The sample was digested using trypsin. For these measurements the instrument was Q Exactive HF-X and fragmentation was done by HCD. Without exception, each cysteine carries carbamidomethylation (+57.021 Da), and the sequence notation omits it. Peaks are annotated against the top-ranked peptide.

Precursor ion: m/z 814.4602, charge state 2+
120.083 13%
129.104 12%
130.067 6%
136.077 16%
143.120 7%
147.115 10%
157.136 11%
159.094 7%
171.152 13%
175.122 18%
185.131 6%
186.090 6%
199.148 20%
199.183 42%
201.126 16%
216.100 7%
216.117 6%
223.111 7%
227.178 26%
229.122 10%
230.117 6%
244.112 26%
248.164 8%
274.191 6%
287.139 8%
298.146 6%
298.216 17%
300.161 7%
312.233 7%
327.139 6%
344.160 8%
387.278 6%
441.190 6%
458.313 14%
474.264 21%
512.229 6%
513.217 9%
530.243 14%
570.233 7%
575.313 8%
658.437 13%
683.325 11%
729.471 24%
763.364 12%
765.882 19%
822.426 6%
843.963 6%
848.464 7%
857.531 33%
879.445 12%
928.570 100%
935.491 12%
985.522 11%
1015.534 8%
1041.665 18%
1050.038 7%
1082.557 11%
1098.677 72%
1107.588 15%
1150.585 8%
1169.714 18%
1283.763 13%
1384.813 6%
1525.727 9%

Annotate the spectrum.
157.136 -> internal IA-CO; 159.094 -> imm W; 175.122 -> y1; 185.131 -> internal IA; 186.090 -> internal NA; 201.126 -> internal TV; 216.100 -> internal TN; 216.117 -> a2; 244.112 -> b2; 274.191 -> y2; 287.139 -> internal TNA; 344.160 -> internal TNAG; 387.278 -> y3; 441.190 -> b4-H2O; 458.313 -> y4; 512.229 -> b5-H2O; 513.217 -> b5-NH3; 530.243 -> b5; 570.233 -> b6-NH3; 658.437 -> y6; 683.325 -> b7-NH3; 729.471 -> y7; 857.531 -> y8; 928.570 -> y9; 1041.665 -> y10; 1098.677 -> y11; 1169.714 -> y12; 1283.763 -> y13; 1384.813 -> y14

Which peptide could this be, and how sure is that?
GWTNAGIAQATVALVR - confident, 99%

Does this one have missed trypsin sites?
None.